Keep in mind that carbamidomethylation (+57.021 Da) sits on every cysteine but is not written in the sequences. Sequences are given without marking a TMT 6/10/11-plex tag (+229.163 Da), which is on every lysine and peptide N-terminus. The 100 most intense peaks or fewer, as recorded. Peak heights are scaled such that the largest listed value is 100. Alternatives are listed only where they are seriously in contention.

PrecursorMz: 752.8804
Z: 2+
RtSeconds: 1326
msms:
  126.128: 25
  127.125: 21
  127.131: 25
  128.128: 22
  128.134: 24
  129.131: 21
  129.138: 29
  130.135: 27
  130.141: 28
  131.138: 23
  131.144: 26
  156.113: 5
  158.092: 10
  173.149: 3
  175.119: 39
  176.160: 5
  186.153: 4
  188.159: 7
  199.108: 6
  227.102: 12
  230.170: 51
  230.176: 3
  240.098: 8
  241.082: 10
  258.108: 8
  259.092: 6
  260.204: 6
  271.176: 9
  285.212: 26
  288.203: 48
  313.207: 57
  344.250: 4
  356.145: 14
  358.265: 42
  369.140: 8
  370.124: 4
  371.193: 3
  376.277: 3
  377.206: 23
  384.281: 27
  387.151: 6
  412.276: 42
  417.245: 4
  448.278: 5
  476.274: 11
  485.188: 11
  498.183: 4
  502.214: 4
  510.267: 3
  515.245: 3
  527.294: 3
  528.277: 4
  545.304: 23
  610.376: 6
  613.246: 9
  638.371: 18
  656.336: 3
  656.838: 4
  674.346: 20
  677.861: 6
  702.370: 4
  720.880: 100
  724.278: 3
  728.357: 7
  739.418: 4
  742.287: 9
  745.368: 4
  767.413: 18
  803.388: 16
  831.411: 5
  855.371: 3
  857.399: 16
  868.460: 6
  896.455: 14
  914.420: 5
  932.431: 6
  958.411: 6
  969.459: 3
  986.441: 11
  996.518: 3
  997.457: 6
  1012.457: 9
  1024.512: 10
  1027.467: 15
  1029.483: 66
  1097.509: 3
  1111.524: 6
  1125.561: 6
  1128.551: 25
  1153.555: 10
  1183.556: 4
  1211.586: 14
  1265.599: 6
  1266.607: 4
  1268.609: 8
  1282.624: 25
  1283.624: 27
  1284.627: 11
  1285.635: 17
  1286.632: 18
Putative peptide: M(ox)VPEEEQELR
Match probability: 99%
Mods: oxidation on M1; Elemental formula: C60[13C]4H106N15[15N]O23S; Calculated mass: 1503.7442 Da; Error: +1.4 ppm; Protein: Retinaldehyde-binding protein 1 (Rlbp1, A6JC48); Position in protein: 10-19; Organism: Rattus norvegicus; Residues the ladder does not order: none
Peak labels: 126.128: reporter ion, 127.125: reporter ion, 127.131: reporter ion, 128.128: reporter ion, 128.134: reporter ion, 129.131: reporter ion, 129.138: reporter ion, 130.135: reporter ion, 130.141: reporter ion, 131.138: reporter ion, 131.144: reporter ion, 158.092: y1-NH3, 175.119: y1, 230.170: whole tag, 271.176: y2-NH3, 288.203: y2, 356.145: int(PEE), 369.140: int(EEQ-H2O), 371.193: int(QEL), 377.206: b1, 387.151: int(EEQ), 412.276: b2-CH4SO, 417.245: y3, 448.278: a2, 476.274: b2, 485.188: int(PEEE), 515.245: y8 2+, 527.294: y4-H2O, 528.277: y4-NH3, 545.304: y4, 613.246: int(PEEEQ), 638.371: b4-CH4SO, 656.336: y5-H2O, 674.346: y5, 702.370: b4, 720.880: precursor-CH4SO 2+, 742.287: int(PEEEQE), 767.413: b5-CH4SO, 803.388: y6, 831.411: b5, 896.455: b6-CH4SO, 914.420: y7-H2O, 932.431: y7, 1012.457: y8-NH3, 1024.512: b7-CH4SO, 1029.483: y8, 1111.524: y9-NH3, 1128.551: y9, 1153.555: b8-CH4SO

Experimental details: The sample was prepared from Rattus norvegicus. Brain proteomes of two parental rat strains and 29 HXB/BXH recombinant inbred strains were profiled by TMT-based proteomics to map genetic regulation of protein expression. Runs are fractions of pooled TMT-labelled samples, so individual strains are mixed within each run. Conditions of this sample: material: whole brain. Digestion enzyme: trypsin. Setup: Orbitrap Fusion, HCD.